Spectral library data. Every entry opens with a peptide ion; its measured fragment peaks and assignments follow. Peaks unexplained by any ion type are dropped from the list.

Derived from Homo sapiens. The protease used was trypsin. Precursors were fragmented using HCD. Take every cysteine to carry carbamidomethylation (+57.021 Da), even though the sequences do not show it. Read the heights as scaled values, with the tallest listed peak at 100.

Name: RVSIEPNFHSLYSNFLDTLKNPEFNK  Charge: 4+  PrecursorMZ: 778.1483
(110.071, 45) immonium H,
(120.081, 100) b2-NH3^2,
(129.102, 71) y1-H2O,
(136.076, 23) immonium Y,
(147.113, 19) y1,
(212.103, 10) internal PN,
(227.102, 8) internal EP,
(261.157, 19) y2,
(312.156, 3) internal SIE-H2O,
(330.166, 3) internal SIE,
(341.144, 4) internal EPN,
(374.172, 3) internal PEF,
(408.224, 12) y3,
(438.733, 6) y7^2,
(456.291, 4) b4,
(488.214, 4) internal EPNF,
(540.783, 15) b9^2,
(575.294, 10) b10-H2O^2,
(584.299, 23) b10^2,
(585.337, 28) b5,
(631.835, 14) b11-H2O^2,
(634.320, 30) y5,
(640.841, 12) b11^2,
(748.361, 25) y6,
(773.895, 14) prec-NH3^4,
(796.431, 22) b7,
(813.904, 19) b14-H2O^2,
(822.909, 38) b14^2,
(876.458, 21) y7,
(896.443, 30) b15^2,
(915.507, 11) a8,
(943.500, 28) b8,
(1010.499, 15) b17^2,
(1015.514, 12) y17^2,
(1052.018, 12) b18-H2O^2,
(1109.058, 5) b19-NH3^2,
(1117.573, 5) b19^2,
(1188.599, 5) y10-NH3,
(1205.615, 16) y10,
(1280.679, 4) b11,
(1318.709, 7) y11
Est. probability: 0.99

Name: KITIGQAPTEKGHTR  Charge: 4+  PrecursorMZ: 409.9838
(171.113, 16) internal IG,
(175.119, 13) y1,
(186.087, 14) internal GQ,
(187.144, 11) internal IT-CO,
(199.107, 10) internal PT,
(215.139, 6) internal IT,
(276.167, 5) y2,
(299.674, 10) y5^2,
(309.166, 50) y8^3,
(343.233, 14) b3,
(355.191, 9) y6-H2O^2,
(364.195, 7) y6^2,
(414.719, 43) y7^2,
(463.246, 100) y8^2,
(470.247, 35) y4,
(498.764, 19) y9^2,
(513.339, 16) b5,
(554.282, 10) y10-NH3^2,
(598.342, 29) y5,
(613.405, 4) a6,
(623.390, 3) b6-H2O,
(624.370, 5) b6-NH3,
(641.398, 26) b6,
(709.372, 2) y6-H2O,
(712.435, 2) b7,
(727.383, 29) y6,
(810.421, 2) y7-H2O,
(828.431, 31) y7,
(925.484, 7) y8
Est. probability: 0.99